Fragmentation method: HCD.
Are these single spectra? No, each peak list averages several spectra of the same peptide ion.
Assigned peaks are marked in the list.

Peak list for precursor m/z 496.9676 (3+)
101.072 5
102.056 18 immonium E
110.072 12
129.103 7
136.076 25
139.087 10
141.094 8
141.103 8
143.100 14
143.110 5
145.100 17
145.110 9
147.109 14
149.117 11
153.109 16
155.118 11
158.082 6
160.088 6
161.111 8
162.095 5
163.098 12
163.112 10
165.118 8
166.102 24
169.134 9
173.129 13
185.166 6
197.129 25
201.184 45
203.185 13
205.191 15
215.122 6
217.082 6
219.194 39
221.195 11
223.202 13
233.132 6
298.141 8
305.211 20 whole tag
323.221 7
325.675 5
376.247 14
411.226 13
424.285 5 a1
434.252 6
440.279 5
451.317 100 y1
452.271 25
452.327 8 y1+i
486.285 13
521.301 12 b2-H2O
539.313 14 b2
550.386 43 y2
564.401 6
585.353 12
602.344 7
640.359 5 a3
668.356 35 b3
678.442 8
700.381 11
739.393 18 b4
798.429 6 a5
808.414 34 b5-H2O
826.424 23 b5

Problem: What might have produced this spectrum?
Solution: (itraq8)-FSEASLVK(itraq8) (confidence 99%)

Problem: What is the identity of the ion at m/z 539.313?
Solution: At m/z 539.313 the ion is b2, which denotes the first 2 residues (FS), charge 1+.

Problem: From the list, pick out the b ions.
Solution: b2, b3, b4 and b5.

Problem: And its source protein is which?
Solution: DNA topoisomerase 1 (topA, P06612), residues 477 to 484.